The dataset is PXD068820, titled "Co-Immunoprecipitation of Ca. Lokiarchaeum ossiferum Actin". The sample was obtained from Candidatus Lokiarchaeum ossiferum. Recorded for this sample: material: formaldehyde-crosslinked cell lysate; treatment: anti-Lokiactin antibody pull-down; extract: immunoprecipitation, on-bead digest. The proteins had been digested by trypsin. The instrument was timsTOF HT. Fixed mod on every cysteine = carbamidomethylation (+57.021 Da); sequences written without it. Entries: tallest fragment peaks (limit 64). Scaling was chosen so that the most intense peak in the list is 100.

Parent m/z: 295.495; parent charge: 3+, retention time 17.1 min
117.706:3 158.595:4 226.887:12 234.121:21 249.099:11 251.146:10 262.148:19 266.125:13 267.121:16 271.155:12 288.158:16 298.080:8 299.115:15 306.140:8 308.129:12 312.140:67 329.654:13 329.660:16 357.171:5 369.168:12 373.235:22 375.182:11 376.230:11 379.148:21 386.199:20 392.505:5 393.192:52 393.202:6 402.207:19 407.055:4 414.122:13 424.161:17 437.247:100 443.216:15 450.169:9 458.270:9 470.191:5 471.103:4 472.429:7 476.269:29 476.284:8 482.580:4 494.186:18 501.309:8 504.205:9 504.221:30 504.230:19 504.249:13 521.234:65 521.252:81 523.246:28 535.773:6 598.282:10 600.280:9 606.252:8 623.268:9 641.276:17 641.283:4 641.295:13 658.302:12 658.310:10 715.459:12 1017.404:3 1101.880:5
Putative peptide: LLHQMSR (prob. 99%)
Modifications: none
Elemental formula: C37H65N13O10S
Calculated mass: 883.4698 Da
Observed mass: 883.463 Da
Peak labels: 262.148 y2, 329.660 y5^2, 375.182 y3-18, 386.199 y6^2, 393.192 y3, 504.221 y4-17, 521.252 y4, 641.283 y5-17, 658.310 y5